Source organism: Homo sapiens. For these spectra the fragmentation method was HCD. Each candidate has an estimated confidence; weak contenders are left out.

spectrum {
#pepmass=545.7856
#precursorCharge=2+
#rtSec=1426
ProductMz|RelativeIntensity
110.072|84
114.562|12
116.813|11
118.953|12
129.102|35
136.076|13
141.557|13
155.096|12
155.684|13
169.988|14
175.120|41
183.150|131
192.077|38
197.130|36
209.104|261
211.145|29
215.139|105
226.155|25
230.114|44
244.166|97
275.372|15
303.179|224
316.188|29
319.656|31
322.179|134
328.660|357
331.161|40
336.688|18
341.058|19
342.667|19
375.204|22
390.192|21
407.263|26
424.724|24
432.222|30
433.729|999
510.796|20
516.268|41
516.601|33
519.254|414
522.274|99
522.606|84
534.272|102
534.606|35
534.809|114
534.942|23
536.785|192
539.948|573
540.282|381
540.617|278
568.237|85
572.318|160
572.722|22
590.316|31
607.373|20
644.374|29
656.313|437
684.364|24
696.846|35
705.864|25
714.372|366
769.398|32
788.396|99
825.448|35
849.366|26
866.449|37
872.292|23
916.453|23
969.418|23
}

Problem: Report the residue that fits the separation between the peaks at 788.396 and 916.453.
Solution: It works out to 128.057, which fits glutamine (Q) (residue mass 128.059).

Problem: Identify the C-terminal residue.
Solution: Arginine (R)

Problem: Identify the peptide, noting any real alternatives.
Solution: [Gln->pyro-Glu]-QIPIHSEQR - 0.99

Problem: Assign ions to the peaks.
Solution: 110.072 is immonium H, 175.120 is y1, 183.150 is internal IP-CO, 197.130 is a2, 211.145 is internal IP, 303.179 is y2, 319.656 is y5-H2O 2+, 322.179 is b3, 328.660 is y5 2+, 424.724 is y7-H2O 2+, 432.222 is y3, 433.729 is y7 2+, 519.254 is y4, 536.785 is prec-H2O 2+, 572.318 is b5, 656.313 is y5, 769.398 is y6, 788.396 is b7, 866.449 is y7, 916.453 is b8

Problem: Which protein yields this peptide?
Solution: Zinc phosphodiesterase ELAC protein 2 (ELAC2, Q9BQ52), residues 182 to 190.